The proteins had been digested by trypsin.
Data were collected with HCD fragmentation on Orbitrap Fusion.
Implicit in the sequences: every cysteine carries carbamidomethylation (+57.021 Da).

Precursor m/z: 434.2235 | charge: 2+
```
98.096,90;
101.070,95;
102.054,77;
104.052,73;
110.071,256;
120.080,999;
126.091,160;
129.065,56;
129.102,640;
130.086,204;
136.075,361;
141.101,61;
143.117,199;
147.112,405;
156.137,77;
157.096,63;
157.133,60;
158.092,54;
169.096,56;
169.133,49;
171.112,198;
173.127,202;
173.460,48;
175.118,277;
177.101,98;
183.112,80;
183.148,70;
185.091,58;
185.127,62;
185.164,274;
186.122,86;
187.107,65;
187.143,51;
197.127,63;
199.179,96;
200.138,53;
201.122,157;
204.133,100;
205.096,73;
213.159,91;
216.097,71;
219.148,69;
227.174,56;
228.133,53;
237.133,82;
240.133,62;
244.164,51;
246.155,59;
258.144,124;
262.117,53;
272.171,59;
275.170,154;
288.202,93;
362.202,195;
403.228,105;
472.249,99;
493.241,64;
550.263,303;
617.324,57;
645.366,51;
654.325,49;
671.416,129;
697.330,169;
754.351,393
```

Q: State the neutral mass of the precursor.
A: A neutral mass of 866.432 Da follows from (m/z − 1.00728) × 2.

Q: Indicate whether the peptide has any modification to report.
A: No, nothing to report.

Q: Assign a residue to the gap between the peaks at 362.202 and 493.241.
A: The gap equals 131.039 and corresponds to methionine (M), which has a residue mass of 131.040.

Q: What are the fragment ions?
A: imm Q = 101.070, imm M = 104.052, imm F = 120.080, y1-H2O = 129.102, y1-NH3 = 130.086, a2 = 143.117, y1 = 147.112, b2 = 171.112, y2-NH3 = 258.144, internal GFG = 262.117, y2 = 275.170, y3 = 362.202, y4 = 493.241, y5 = 550.263, y6 = 697.330, y7 = 754.351

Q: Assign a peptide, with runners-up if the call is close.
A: LGFGMSQK, probability 99%

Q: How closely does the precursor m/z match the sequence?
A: Against the calculated m/z of 434.2233, the error is +0.5 ppm.